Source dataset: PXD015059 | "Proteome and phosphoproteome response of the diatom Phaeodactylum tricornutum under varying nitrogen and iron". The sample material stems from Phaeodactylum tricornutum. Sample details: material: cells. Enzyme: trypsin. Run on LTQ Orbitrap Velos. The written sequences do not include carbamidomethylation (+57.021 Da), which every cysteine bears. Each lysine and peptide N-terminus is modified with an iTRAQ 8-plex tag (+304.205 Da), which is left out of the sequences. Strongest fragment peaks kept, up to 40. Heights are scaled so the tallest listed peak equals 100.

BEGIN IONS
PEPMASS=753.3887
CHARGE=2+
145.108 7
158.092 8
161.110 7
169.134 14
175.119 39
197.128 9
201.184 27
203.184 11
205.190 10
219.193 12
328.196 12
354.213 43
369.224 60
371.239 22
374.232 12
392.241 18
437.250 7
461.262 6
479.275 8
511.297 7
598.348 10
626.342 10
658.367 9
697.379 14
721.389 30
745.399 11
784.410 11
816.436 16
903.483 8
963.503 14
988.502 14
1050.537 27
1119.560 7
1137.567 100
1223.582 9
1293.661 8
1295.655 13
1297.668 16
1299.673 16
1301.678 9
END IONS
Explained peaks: 354.213 (y3-NH3); 175.119 (y1); 721.389 (p-CH4SO 2+); 1050.537 (y10-CH4SO); 371.239 (y3); 392.241 (b1); 816.436 (y8-CH4SO); 963.503 (y9-CH4SO); 697.379 (b4); 988.502 (b7); 745.399 (y7-CH4SO); 784.410 (b5); 626.342 (b3); 598.348 (a3); 658.367 (y6-CH4SO); 158.092 (y1-NH3); 479.275 (b2); 511.297 (y5-CH4SO); 461.262 (b2-H2O)
First choice: SSFASFGM(ox)PVR
P(correct): 99%
Also possible: none
Intensity explained: 46%
Bond coverage: 8 of 10
Measured neutral mass: 1504.763 Da
Order not fixed by the main ion series: F6-G7, P9-V10